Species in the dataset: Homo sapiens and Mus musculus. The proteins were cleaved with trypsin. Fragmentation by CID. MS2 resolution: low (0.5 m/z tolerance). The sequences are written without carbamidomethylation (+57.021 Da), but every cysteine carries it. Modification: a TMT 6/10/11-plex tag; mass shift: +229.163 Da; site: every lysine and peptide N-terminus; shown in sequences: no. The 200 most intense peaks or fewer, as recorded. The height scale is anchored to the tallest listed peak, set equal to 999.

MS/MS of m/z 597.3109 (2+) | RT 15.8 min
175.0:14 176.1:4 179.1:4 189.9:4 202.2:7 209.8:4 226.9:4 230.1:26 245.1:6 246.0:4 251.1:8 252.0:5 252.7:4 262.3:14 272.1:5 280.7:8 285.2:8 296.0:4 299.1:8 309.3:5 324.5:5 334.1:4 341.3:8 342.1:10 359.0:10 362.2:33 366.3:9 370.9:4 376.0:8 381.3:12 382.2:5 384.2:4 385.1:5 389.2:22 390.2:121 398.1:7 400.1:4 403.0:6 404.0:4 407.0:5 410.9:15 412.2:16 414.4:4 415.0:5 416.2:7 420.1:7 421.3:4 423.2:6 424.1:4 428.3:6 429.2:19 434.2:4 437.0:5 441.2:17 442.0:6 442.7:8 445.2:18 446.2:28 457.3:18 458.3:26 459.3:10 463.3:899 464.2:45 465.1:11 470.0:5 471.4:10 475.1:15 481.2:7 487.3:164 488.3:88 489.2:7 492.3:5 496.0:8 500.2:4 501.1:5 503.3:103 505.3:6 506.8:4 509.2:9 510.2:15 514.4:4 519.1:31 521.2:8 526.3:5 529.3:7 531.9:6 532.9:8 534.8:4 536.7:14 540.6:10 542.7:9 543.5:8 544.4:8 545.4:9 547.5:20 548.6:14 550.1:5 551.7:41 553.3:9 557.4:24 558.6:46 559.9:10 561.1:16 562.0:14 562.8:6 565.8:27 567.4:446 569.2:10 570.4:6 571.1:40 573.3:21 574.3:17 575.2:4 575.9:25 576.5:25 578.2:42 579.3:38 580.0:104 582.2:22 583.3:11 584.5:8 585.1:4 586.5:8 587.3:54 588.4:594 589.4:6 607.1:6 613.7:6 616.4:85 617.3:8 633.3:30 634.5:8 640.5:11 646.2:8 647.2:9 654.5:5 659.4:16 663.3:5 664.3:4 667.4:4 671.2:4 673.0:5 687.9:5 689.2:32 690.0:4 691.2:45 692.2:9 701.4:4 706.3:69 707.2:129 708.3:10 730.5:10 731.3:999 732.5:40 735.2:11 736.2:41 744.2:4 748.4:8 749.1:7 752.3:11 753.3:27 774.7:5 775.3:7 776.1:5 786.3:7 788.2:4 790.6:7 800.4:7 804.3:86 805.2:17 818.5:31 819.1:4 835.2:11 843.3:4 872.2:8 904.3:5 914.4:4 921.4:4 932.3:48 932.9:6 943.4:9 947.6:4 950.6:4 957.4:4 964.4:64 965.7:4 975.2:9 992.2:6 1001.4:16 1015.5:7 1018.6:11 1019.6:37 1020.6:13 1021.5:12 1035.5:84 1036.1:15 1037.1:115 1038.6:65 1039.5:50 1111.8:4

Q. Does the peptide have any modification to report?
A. The answer is no.

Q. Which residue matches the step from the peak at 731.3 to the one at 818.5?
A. Between the peaks lies a gap of 87.2, matching serine (S), for which the residue mass is 87.0.

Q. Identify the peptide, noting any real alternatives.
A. CLLDSNSR - 99%

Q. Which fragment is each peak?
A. 731.3 [b4], 463.3 [y4], 588.4 [p-H2O++], 390.2 [b1], 503.3 [b2], 804.3 [y7], 616.4 [b3], 932.3 [b6], 691.2 [y6], 464.2 [y4 M+1], 578.2 [y5], 1019.6 [b7], 362.2 [a1], 818.5 [b5], 446.2 [y4-NH3], 805.2 [y7 M+1], 1020.6 [b7 M+1], 692.2 [y6 M+1], 617.3 [b3 M+1]

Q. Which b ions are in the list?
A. b1, b2, b3, b4, b5, b6 and b7.

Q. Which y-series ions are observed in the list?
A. y4, y5, y6 and y7.

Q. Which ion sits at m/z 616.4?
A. Ion b3 is the peak at m/z 616.4: the first 3 residues (CLL), charge 1+.